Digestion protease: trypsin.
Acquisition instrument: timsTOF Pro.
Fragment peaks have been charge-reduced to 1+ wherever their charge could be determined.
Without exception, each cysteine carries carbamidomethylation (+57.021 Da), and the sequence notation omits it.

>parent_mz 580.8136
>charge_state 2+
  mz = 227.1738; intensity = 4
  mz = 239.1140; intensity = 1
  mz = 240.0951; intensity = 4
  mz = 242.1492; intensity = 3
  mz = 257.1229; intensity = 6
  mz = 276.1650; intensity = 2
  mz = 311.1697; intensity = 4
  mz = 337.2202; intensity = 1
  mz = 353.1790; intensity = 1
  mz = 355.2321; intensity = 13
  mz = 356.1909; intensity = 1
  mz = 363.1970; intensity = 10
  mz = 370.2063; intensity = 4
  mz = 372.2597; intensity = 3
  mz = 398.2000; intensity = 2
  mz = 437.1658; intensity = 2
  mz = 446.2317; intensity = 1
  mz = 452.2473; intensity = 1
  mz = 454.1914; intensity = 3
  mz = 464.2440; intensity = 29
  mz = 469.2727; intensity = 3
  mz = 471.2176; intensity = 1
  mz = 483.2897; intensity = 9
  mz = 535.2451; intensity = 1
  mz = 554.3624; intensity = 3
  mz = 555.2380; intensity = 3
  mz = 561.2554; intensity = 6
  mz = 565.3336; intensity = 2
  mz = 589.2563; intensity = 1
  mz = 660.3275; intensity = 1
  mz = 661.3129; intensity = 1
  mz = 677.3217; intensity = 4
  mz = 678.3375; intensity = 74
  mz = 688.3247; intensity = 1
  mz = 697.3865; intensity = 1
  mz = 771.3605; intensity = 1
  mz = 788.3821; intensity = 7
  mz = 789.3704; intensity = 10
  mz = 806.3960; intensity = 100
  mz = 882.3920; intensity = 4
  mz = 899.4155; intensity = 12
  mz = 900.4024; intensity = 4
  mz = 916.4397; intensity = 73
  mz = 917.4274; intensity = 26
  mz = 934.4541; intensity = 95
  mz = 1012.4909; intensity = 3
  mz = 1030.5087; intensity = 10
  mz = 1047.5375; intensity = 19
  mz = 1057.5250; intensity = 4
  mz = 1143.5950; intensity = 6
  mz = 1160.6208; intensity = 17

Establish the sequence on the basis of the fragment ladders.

The precursor sits at m/z 580.8136 with charge 2+, so the neutral mass is 1159.613 Da.

Take water plus a proton (19.018) as the start and read the y series from the C-terminus:
y2 276.1650: +257.1472 = possibly E + K, or R + T
y3 363.1970: +87.0320 = S
y4 464.2440: +101.0470 = T
y6 678.3375: +214.0935 = possibly D + V
y7 806.3960: +128.0585 = Q
y8 934.4541: +128.0581 = Q
y9 1047.5375: +113.0834 = L/I
Spacing between the final y ion and MH+: 113.08 = L/I

b series, read from the N-terminus, beginning at a proton (1.007):
b2 227.1738: +226.1665 = a mass that would fit L/I + L/I
b3 355.2321: +128.0583 = Q
b4 483.2897: +128.0576 = Q
b6 697.3865: +214.0968 = possibly D + V

Putting the steps together: LLQQ[214.0968]TS[257.1472]. This is not a full sequence. Each L may be isoleucine.

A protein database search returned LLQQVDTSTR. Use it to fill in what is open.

214.0968 Da is VD, whose residues add up to 214.095.
257.1472 Da is TR, whose residues add up to 257.149.
Peptide mass: 1159.620 Da (calculated).

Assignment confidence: 0.99
Peaks accounted for: 227.1738: b2, 242.1492: LQ internal, 257.1229: QQ internal, 276.1650: y2, 337.2202: b3-H2O, 355.2321: b3, 356.1909: QQV internal, 363.1970: y3, 370.2063: LQQ internal, 446.2317: y4-H2O, 464.2440: y4, 469.2727: LQQV internal, 471.2176: QQVD internal, 483.2897: b4, 561.2554: y5-H2O, 565.3336: b5-NH3, 660.3275: y6-H2O, 661.3129: y6-NH3, 678.3375: y6, 697.3865: b6, 788.3821: y7-H2O, 789.3704: y7-NH3, 806.3960: y7, 916.4397: y8-H2O, 917.4274: y8-NH3, 934.4541: y8, 1030.5087: y9-NH3, 1047.5375: y9, 1160.6208: prec